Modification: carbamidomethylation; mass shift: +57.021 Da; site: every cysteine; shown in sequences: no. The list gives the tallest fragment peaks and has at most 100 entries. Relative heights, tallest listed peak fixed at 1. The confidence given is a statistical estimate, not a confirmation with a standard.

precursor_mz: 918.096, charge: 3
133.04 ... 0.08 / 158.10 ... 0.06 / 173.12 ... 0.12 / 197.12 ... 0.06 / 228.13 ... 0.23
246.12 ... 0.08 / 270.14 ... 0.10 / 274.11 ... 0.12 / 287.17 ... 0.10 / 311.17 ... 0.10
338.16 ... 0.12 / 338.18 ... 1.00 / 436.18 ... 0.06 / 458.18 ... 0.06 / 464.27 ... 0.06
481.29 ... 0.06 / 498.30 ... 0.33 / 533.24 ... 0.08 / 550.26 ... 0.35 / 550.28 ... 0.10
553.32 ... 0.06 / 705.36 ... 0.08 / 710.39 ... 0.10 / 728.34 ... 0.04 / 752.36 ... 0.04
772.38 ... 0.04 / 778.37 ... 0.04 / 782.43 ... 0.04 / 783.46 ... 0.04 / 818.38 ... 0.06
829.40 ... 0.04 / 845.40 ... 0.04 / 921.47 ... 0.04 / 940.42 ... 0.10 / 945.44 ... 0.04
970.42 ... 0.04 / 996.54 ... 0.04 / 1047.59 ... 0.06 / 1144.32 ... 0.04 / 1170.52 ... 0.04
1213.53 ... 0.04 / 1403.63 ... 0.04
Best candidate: AGVVSLCLSENDDDDDIRLDPDYR (low)
Measured neutral mass: 2751.266 Da
Ion assignments:
imm(C(cam)) 133.04
b3 228.13
y2 338.18
y3-NH3 436.18
int(DIRL) 498.30
y4-NH3 533.24
y4 550.26
y6 778.37
b8-H2O 782.43
y20²⁺ 1213.53

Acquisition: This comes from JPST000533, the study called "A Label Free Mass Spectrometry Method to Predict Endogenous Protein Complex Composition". Biological source: Arabidopsis thaliana. Protease used: trypsin.